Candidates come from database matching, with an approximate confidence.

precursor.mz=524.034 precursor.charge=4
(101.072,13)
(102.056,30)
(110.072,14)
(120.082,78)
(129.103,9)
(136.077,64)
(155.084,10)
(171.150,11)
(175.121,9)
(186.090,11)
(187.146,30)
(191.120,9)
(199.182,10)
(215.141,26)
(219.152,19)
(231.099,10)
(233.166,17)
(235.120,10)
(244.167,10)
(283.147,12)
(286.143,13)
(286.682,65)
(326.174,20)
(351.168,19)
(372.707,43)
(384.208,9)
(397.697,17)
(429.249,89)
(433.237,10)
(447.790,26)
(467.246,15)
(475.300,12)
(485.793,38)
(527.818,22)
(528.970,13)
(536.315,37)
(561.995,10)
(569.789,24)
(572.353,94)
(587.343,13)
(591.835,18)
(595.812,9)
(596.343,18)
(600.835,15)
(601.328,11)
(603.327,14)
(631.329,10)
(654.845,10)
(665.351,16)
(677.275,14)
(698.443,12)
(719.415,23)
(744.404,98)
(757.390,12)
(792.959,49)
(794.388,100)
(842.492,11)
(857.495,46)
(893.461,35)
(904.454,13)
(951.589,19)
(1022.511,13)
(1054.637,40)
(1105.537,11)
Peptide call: YFRPTEVETLLGDPTKAR
Confidence in the match: 0.99
Other possibilities: nothing close
Elemental formula: C94H149N25O29
Theoretical neutral mass: 2092.0953 Da
Matched intensity: 64%
Backbone bonds with an ion: 11 of 17
From protein: GDP-mannose 4,6-dehydratase (gmd, A0A4P6HLG2)
Position in protein: 302-319
Measured neutral mass: 2092.107 Da
Marked peaks:
(101.072,13) "n/a"
(102.056,30) "Imm-E"
(110.072,14) "n/a"
(120.082,78) "Imm-F"
(129.103,9) "n/a"
(136.077,64) "Imm-Y"
(155.084,10) "n/a"
(171.150,11) "n/a"
(175.121,9) "y1"
(186.090,11) "n/a"
(187.146,30) "TL-CO internal"
(191.120,9) "n/a"
(199.182,10) "n/a"
(215.141,26) "TL internal"
(219.152,19) "n/a"
(231.099,10) "TE internal"
(233.166,17) "n/a"
(235.120,10) "n/a"
(244.167,10) "n/a"
(283.147,12) "a2"
(286.143,13) "LGD internal"
(286.682,65) "y5 2+"
(326.174,20) "n/a"
(351.168,19) "n/a"
(372.707,43) "y7 2+"
(384.208,9) "n/a"
(397.697,17) "b6 2+"
(429.249,89) "y8 2+"
(433.237,10) "n/a"
(447.790,26) "n/a"
(467.246,15) "b3"
(475.300,12) "y4"
(485.793,38) "y9 2+"
(527.818,22) "n/a"
(528.970,13) "n/a"
(536.315,37) "y10 2+"
(561.995,10) "n/a"
(569.789,24) "n/a"
(572.353,94) "y5"
(587.343,13) "n/a"
(591.835,18) "y11-H2O 2+"
(595.812,9) "n/a"
(596.343,18) "n/a"
(600.835,15) "y11 2+"
(601.328,11) "n/a"
(603.327,14) "n/a"
(631.329,10) "n/a"
(654.845,10) "n/a"
(665.351,16) "b5"
(677.275,14) "n/a"
(698.443,12) "n/a"
(719.415,23) "n/a"
(744.404,98) "y7"
(757.390,12) "n/a"
(792.959,49) "n/a"
(794.388,100) "b6"
(842.492,11) "n/a"
(857.495,46) "y8"
(893.461,35) "b7"
(904.454,13) "n/a"
(951.589,19) "n/a"
(1022.511,13) "b8"
(1054.637,40) "n/a"
(1105.537,11) "b9-H2O"

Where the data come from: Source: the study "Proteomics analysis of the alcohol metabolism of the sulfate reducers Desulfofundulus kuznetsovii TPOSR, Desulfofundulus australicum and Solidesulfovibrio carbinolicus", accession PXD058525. Conditions of this sample: material: cells; genotype: wild type; treatment: electron donor: ethanol; dose: 20 mM; medium: sulfate basal medium with cobalt and vitamin B12; time: mid-exponential phase. Digestion of the proteins employed trypsin. Fragmentation by HCD; spectra measured on Orbitrap Exploris 480.